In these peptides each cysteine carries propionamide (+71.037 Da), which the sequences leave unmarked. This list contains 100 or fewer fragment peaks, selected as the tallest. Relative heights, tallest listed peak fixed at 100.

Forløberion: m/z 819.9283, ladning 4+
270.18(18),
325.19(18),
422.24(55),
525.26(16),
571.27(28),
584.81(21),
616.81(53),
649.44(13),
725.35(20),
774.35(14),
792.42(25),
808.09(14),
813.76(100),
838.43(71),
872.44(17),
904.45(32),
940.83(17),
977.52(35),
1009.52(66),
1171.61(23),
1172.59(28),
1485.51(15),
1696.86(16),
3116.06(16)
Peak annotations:
mz,ion
616.81,y11^2
904.45,y16^2
1009.52,y18^2 +PL
1171.61,y21^2 +PVQ
813.76,y22^3 +P
571.27,b5
725.35,b7 +PG
838.43,b8 +L
584.81,y11-64^2
977.52,y18-64^2
325.19,int PVQ
422.24,int PPVQ
Candidate: QLEAEPGLPPVQPLFITVDPERDTVAAM(+15.99)AR (0.60)
Observed mass: 3275.684 Da

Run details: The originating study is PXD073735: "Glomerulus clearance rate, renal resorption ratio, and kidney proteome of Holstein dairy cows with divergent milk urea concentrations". The material is from Bos taurus. Cleavage enzyme: trypsin. For these measurements the instrument was Q Exactive HF.